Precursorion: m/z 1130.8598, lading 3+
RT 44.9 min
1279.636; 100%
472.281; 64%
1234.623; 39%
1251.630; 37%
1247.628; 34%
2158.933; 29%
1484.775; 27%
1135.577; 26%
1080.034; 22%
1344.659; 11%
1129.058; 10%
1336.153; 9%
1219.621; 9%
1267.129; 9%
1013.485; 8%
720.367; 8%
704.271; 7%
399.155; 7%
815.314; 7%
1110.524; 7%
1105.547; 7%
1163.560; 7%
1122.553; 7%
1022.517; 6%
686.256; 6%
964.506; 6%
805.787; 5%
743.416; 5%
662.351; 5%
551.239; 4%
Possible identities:
  AESETGEEGPM(ox)VTESDIQHIVSSW(diox)TGIPVEK 0.30
Observed mass: 3389.558 Da
Ion assignments: 472.281 is y4; 743.416 is y7; 1135.577 is y10; 1234.623 is y11; 1484.775 is y13; 964.506 is y17++; 1129.058 is y20++; 1279.636 is y23++; 704.271 is b7; 1247.628 is y23-CH4SO++; 399.155 is b4-H2O; 686.256 is b7-H2O; 815.314 is b8-H2O

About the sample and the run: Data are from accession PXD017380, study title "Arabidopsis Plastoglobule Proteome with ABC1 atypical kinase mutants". The sample originates from Arabidopsis thaliana. Recorded for this sample: strain: Col-0; time: 2.5 weeks growth; medium: soil, 16 hour photoperiod. Enzymatic digestion was performed using trypsin. Instrument = Q Exactive.